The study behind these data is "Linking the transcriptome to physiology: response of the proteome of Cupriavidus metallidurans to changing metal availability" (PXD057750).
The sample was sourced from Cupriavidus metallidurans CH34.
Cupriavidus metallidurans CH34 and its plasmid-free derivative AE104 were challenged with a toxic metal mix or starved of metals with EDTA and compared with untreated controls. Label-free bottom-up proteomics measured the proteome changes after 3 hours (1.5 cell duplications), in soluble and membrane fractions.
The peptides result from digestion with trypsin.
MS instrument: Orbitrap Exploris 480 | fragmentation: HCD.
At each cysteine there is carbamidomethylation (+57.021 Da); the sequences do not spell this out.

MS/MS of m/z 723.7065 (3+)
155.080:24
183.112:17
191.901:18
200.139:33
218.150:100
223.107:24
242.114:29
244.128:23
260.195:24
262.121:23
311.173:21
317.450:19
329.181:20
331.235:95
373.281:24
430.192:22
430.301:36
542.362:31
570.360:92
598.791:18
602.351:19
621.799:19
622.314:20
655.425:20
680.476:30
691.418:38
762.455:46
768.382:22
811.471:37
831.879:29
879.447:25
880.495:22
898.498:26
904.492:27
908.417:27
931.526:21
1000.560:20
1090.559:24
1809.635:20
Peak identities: PG internal 155.080 | y2-H2O 200.139 | y2 218.150 | PGS internal 242.114 | NF internal 262.121 | GVTA internal 329.181 | y3 331.235 | PGSST internal 430.192 | y4 430.301 | b6 570.360 | b13-H2O²⁺ 621.799 | b13-NH3²⁺ 622.314 | y6 691.418 | y7 762.455 | b9 811.471 | b10-H2O 880.495 | b10 898.498
Possible identities:
  KIGVTAPGSSTNM[+15.9949]M[+15.9949]ANFVLAK	strong
Mods: oxidation on M13 and oxidation on M14
Formula: C93H157N25O30S2
Matched intensity: 58%
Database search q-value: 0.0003
Protein match: ABC-type transporter, periplasmic component (Rmet_2122, Q1LLH5)
Location: 143-163
Residues the ladder does not order: K1-A6, P7-S9, T11-M14, N16-F17, A20-K21